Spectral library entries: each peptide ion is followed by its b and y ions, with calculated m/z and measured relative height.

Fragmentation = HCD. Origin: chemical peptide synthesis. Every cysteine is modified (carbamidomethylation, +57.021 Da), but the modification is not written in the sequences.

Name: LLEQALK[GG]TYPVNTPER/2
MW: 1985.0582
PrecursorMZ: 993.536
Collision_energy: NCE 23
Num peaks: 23
175.119 6 y1
227.175 4 b2
401.214 27 y3
484.277 7 b4
502.262 11 y4
555.314 23 b5
616.305 14 y5
668.398 19 b6
812.426 100 y7
815.931 16 y13^2
880.452 25 y14^2
910.536 46 b7
936.994 27 y15^2
975.489 58 y8
1011.583 28 b8
1076.537 70 y9
1174.647 42 b9
1318.675 33 y10
1370.768 9 b11
1431.759 14 y11
1484.811 5 b12
1502.796 9 y12
1585.858 9 b13

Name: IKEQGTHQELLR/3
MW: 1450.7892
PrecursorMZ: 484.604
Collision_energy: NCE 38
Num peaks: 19
175.119 55 y1
242.186 7 b2
288.203 17 y2
398.227 48 y6^2
401.287 34 y3
448.751 8 y7^2
477.262 17 y8^2
526.262 7 b9^2
530.330 61 y4
541.291 5 y9^2
605.812 17 y10^2
639.346 3 b11^2
658.388 100 y5
669.860 32 y11^2
795.447 56 y6
896.495 16 y7
953.516 58 y8
1081.575 15 y9
1210.617 10 y10

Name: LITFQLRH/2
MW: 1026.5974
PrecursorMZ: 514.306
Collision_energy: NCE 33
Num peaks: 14
156.077 33 y1
227.175 16 b2
312.178 5 y2
328.223 5 b3
350.698 4 y5^2
401.222 14 y6^2
425.262 9 y3
436.771 2 b7^2
457.764 5 y7^2
553.320 21 y4
700.389 23 y5
801.437 100 y6
872.535 4 b7
914.521 6 y7

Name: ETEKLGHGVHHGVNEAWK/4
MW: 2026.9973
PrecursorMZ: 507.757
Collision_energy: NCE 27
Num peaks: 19
147.113 25 y1
333.192 17 y2
404.229 17 y3
457.562 17 y12^3
470.735 67 y8^2
476.569 17 y13^3
499.252 100 b14^3
514.264 17 y14^3
533.272 8 y4
539.265 8 y9^2
542.266 8 b15^3
544.778 17 b10^2
556.962 25 y15^3
599.976 42 y16^3
617.310 67 y11^2
633.659 25 y17^3
647.315 42 y5
746.383 17 y6
803.405 42 y7

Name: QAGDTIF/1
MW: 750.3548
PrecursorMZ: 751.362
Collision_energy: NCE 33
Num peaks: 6
200.103 100 b2
257.124 31 b3
279.170 38 y2
372.151 50 b4
473.199 81 b5
586.283 35 b6

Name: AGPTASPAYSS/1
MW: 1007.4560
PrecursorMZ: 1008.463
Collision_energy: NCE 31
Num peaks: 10
226.119 4 b3
327.166 11 b4
356.145 15 y3
398.203 8 b5
485.235 18 b6
524.235 100 y5
611.267 18 y6
653.325 13 b8
816.389 12 b9
880.405 7 y9

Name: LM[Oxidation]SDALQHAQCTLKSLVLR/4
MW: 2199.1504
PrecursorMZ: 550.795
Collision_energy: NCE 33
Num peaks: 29
175.119 22 y1
261.127 18 b2
288.203 7 y2
348.159 5 b3
358.245 9 y6^2
387.271 10 y3
475.938 10 y12^3
492.234 4 b9^2
500.355 14 y4
534.223 10 b5
556.319 10 y14^3
579.998 28 y15^3
587.388 65 y5
618.340 14 y16^3
644.874 45 y11^2
647.351 100 y17^3
676.020 11 b18^3
696.363 32 y18^3
713.403 83 y12^2
715.482 38 y6
777.433 32 y13^2
828.567 10 y7
833.975 12 y14^2
869.493 15 y15^2
927.007 11 y16^2
929.614 6 y8
970.523 8 y17^2
1089.645 13 y9
1217.703 8 y10

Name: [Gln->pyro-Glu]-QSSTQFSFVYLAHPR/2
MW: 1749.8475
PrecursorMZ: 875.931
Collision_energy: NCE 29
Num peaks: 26
175.119 12 y1
272.172 82 y2
286.103 3 b3
387.151 29 b4
409.231 51 y3
480.268 41 y4
515.210 49 b5
545.296 4 y9^2
593.352 33 y5
618.830 7 y10^2
662.278 55 b6
682.859 4 y11^2
733.383 4 y12^2
749.310 16 b7
756.415 77 y6
776.899 4 y13^2
855.484 52 y7
896.378 6 b8
995.447 16 b9
1002.552 53 y8
1089.584 100 y9
1158.510 5 b10
1236.652 66 y10
1271.594 2 b11
1364.711 7 y11
1479.690 5 b13

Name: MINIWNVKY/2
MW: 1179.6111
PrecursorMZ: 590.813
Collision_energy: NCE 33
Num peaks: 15
182.081 61 y1
245.132 60 b2
310.176 60 y2
355.187 4 y5^2
359.175 86 b3
409.245 18 y3
472.259 11 b4
523.287 34 y4
658.338 7 b5
709.367 80 y5
822.451 90 y6
871.449 5 b7
936.494 100 y7
999.544 6 b8
1049.578 14 y8

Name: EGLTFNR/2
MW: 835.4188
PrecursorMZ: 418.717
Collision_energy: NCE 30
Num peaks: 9
175.119 56 y1
187.071 15 b2
269.143 7 y4^2
289.162 41 y2
401.203 11 b4
436.230 90 y3
537.278 100 y4
650.362 14 y5
707.383 15 y6

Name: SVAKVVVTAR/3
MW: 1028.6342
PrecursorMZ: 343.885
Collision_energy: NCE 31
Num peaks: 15
175.119 42 y1
187.108 22 b2
246.156 21 y2
258.145 4 b3
347.204 100 y3
386.240 7 b4
386.756 7 y7^2
422.274 4 y8^2
428.269 5 b9^2
446.272 64 y4
485.308 32 b5
545.341 68 y5
584.377 21 b6
644.409 89 y6
772.504 3 y7

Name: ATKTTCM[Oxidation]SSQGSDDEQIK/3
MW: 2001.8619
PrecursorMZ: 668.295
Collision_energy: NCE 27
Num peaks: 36
147.113 10 y1
173.092 12 b2
260.197 7 y2
301.187 3 b3
332.160 3 b6^2
388.255 3 y3
402.235 3 b4
405.678 7 b7^2
417.696 4 y7^2
446.206 2 y8^2
449.194 6 b8^2
492.710 9 b9^2
503.282 5 b5
510.236 5 y9^2
517.298 6 y4
553.752 4 y10^2
556.739 5 b10^2
585.250 5 b11^2
597.268 2 y11^2
632.325 11 y5
663.313 13 b6
670.785 4 y12^2
747.352 18 y6
750.801 3 y13^2
810.348 9 b7
834.384 24 y7
851.848 2 y15^2
891.405 100 y8
897.380 8 b8
915.896 8 y16^2
966.420 11 y17^2
984.412 11 b9
1019.464 20 y9
1106.496 8 y10
1112.471 3 b10
1193.528 7 y11